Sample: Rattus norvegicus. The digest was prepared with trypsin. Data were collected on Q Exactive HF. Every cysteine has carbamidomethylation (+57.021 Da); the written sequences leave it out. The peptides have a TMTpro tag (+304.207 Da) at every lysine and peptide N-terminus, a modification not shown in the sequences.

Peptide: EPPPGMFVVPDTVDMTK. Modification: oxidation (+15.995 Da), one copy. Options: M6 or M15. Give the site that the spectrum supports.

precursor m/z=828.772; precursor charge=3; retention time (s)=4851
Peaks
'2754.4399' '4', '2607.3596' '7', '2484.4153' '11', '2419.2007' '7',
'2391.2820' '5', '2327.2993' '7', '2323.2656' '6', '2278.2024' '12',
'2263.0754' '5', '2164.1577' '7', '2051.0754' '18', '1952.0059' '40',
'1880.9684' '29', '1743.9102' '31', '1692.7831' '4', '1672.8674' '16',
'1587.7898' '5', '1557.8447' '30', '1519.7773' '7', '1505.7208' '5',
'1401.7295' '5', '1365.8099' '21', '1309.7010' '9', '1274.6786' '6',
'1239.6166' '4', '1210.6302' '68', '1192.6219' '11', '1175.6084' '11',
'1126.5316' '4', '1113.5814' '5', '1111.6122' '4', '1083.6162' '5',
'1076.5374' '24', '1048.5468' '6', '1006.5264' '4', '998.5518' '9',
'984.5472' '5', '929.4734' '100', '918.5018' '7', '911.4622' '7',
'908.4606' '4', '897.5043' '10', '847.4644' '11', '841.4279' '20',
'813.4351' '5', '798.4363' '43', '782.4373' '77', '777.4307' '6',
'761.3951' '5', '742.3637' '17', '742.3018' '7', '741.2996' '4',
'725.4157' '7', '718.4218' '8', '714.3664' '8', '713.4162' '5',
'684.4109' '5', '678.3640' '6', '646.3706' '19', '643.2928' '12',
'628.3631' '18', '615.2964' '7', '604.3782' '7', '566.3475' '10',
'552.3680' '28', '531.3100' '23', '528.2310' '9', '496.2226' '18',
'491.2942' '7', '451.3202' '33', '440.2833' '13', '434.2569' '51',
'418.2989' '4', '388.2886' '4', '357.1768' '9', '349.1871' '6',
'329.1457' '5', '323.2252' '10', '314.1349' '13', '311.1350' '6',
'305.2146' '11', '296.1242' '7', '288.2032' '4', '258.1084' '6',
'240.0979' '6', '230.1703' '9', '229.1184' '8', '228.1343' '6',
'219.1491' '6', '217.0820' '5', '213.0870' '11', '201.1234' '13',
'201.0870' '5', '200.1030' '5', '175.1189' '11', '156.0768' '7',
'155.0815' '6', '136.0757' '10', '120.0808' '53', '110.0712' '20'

The position is M6, as in EPPPGM(+15.99)FVVPDTVDMTK. ion(s): y4 at 798.4363, b6 at 929.4734 and y8 at 1210.6302 | fits: M6 | does not fit: M15.

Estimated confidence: almost certain
Marked peaks: 451.3202: y1 | 552.3680: y2 | 798.4363: y4 | 897.5043: y5 | 998.5518: y6 | 1113.5814: y7 | 1210.6302: y8 | 1309.7010: y9 | 434.2569: b1 | 531.3100: b2 | 628.3631: b3 | 725.4157: b4 | 782.4373: b5 | 929.4734: b6 | 1076.5374: b7 | 1175.6084: b8 | 1274.6786: b9 | 1192.6219: y8-H2O | 911.4622: b6-H2O | 1111.6122: b8-CH4SO | 1048.5468: a7 | 155.0815: internal PG | 201.1234: internal TV | 213.0870: internal PD | 217.0820: internal DT | 296.1242: internal PDT-H2O | 314.1349: internal PDT | 349.1871: internal PPPG | 496.2226: internal PPPGM(+15.99) | 528.2310: internal PDTVD | 643.2928: internal PPPGM(+15.99)F | 120.0808: Imm-F | 305.2146: intact tag